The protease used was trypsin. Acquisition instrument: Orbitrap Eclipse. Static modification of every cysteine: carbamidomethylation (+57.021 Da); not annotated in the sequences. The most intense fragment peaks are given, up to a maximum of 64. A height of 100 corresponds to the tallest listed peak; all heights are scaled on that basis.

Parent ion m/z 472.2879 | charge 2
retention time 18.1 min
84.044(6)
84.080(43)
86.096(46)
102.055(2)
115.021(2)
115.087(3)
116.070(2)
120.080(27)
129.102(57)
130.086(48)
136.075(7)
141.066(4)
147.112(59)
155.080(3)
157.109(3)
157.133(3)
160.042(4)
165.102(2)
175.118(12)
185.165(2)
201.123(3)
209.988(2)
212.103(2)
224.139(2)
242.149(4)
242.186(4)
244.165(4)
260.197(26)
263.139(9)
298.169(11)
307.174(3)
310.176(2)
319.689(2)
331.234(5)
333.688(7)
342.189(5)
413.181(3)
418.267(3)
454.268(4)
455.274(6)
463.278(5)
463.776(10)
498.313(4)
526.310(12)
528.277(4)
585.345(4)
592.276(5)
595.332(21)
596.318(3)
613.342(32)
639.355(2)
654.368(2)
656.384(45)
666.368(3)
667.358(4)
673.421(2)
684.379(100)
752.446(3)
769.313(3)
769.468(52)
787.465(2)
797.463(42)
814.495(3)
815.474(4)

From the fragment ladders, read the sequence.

The precursor has m/z 472.2879 and charge 2+, which gives a neutral mass of 942.561 Da.

y ladder from the C-terminus, baseline water + proton = 19.018:
y1 147.112: +128.094 = K
y2 260.197: +113.085 = L/I
y3 331.234: +71.037 = A
y4 418.267: +87.033 = S
y 673.421: +255.154 = a gap, perhaps R + V
y 787.465: +114.044 = N
The last y ion falls 156.10 short of MH+, which corresponds to R

b series (read from the N-terminus; start 1.007, a proton):
b 342.189: +341.182 = an open gap
b 455.274: +113.085 = L/I
b 526.310: +71.036 = A
b 613.342: +87.032 = S
b 684.379: +71.037 = A
b 797.463: +113.084 = L/I
Taking water and the last b ion from MH+ leaves 128.09 = K

Joining the ladders at b 342.189 and y 673.421: 71.03 = A

We match the spectrum to RNALASALK, calculated mass 942.561 Da. Telling L from I takes more than these masses.

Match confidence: 99%
Explained peaks: Imm-K-17 (84.08), Imm-L/I (86.10), y1-18 (129.10), y1-17 (130.09), y1 (147.11), y4-17^2 (201.12), y2-18 (242.19), y2 (260.20), b6-18^2 (298.17), b6^2 (307.17), y3 (331.23), b7-18^2 (333.69), b3 (342.19), y4 (418.27), b4 (455.27), p-18^2 (463.28), p-17^2 (463.78), a5 (498.31), b5 (526.31), a6 (585.35), b6-18 (595.33), b6-17 (596.32), b6 (613.34), a7 (656.38), b7-18 (666.37), b7-17 (667.36), y7 (673.42), b7 (684.38), a8 (769.47), y8 (787.47), b8 (797.46)